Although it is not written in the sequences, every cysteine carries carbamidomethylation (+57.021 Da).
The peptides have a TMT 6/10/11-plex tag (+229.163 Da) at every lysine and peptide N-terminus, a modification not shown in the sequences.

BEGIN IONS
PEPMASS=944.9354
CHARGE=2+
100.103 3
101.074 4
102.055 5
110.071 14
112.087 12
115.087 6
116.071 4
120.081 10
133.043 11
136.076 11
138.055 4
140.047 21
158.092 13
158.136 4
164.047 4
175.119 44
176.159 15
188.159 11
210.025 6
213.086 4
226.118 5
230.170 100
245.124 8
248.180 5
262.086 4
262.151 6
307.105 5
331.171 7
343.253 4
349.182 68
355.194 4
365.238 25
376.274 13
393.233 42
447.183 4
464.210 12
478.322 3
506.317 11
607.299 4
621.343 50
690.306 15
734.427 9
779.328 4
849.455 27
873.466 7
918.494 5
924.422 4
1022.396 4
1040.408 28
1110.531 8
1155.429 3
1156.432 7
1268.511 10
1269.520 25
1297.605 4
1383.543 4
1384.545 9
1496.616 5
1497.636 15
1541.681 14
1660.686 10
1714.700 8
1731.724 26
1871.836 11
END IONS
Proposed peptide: YLDIDTCWEDSSR
Confidence: 0.99
Calculated mass: 1887.8512 Da | Mass error: +2.7 ppm | Share of listed intensity explained: 64% | Backbone bonds with an ion: 10 of 12 | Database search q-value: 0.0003 | Neutral mass: 1887.856 Da
Labelled peaks:
- tag ion, 230.170
- y3, 349.182
- b3, 621.343
- y1, 175.119
- b1, 393.233
- y8, 1040.408
- b5, 849.455
- a1, 365.238
- y1-17, 158.092
- y4, 464.210
- immonium R-17, 112.087
- b2, 506.317
- immonium Y, 136.076
- immonium C(cam), 133.043
- y10, 1268.511
- b4, 734.427
- y2-17, 245.124
- b7, 1110.531
- y3-18, 331.171
- y2, 262.151
- y12, 1496.616
- immonium E, 102.055
- y6, 779.328
- y11, 1383.543
- y4-17, 447.183
- y8-18, 1022.396
- int TC, 262.086
- a2, 478.322
- y9, 1155.429

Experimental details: Sample origin: Nematostella vectensis. Enzymatic digestion was performed using trypsin. What were the spectra measured on? Q Exactive.